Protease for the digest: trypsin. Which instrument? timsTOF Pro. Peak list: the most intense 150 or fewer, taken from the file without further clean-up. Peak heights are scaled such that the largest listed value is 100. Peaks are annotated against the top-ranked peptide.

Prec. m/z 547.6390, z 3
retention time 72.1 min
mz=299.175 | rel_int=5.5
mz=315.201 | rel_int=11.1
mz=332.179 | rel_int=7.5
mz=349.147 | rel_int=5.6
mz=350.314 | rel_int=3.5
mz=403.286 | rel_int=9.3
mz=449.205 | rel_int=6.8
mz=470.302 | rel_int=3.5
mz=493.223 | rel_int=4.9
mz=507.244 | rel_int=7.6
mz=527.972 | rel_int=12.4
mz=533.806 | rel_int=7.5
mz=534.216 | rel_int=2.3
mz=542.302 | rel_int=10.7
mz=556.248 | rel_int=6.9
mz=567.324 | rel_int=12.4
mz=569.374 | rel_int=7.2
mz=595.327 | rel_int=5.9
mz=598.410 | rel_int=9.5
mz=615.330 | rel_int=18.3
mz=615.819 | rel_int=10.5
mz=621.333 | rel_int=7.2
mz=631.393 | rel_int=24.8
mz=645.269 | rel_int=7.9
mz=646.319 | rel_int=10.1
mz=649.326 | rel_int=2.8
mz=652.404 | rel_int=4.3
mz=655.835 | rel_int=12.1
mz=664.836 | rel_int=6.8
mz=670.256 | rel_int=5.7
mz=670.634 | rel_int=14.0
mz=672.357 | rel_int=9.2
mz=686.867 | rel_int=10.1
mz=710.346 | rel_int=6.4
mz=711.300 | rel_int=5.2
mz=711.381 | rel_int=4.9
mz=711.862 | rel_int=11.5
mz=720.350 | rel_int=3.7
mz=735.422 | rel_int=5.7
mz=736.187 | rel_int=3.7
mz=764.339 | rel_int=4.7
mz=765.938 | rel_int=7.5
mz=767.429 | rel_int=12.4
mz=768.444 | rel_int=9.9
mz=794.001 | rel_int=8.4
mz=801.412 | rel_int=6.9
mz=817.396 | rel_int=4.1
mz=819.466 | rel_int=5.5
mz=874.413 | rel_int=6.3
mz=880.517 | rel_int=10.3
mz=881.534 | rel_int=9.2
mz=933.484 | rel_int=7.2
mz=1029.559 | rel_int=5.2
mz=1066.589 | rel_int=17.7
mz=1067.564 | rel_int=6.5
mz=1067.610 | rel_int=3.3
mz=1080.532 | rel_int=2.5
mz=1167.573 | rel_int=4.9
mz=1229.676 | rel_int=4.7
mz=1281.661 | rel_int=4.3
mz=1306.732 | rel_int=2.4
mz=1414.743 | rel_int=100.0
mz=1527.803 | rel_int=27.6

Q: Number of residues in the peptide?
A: 13 amino acid residues.

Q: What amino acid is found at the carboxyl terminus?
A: Lysine, i.e. K.

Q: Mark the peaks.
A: IAN internal 299.175 | LDKI internal 470.302 | y8^2+ 533.806 | y9^2+ 615.330 | y5 652.404 | y10^2+ 672.357 | y6 767.429 | y7 880.517 | y8 1066.589 | y9 1229.676 | y11 1414.743 | y12 1527.803

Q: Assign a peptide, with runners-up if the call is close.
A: IIANYWLDKIYTK, very strong